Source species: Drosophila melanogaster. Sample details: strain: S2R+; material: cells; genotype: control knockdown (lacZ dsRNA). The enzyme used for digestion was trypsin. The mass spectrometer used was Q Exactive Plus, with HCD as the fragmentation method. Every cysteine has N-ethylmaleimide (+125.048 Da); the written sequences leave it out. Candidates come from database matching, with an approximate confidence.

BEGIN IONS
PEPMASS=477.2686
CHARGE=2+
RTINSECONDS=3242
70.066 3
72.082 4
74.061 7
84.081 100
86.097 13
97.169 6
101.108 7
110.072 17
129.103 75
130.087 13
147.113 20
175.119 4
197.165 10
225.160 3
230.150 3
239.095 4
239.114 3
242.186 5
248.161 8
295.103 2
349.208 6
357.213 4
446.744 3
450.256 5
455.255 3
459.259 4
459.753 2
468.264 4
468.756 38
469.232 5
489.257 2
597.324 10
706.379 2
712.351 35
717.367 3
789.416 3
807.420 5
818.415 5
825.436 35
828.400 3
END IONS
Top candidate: KLDFTTTK (near certain)
Modifications: none; Calculated monoisotopic mass: 952.5229 Da; Mass error: -0.3 ppm; Intensity explained: 83%; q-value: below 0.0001; Protein: Coatomer subunit alpha (alphaCOP, O77285); Stretches of unproven order: none
Assignments:
- 74.061: imm T
- 84.081: imm K-NH3
- 86.097: imm L/I
- 101.108: a1
- 129.103: y1-H2O
- 130.087: y1-NH3
- 147.113: y1
- 225.160: b2-NH3
- 230.150: y2-H2O
- 242.186: b2
- 248.161: y2
- 349.208: y3
- 357.213: b3
- 450.256: y4
- 468.264: precursor-H2O^2
- 468.756: precursor-NH3^2
- 597.324: y5
- 706.379: b6
- 712.351: y6
- 789.416: b7-H2O
- 807.420: b7
- 825.436: y7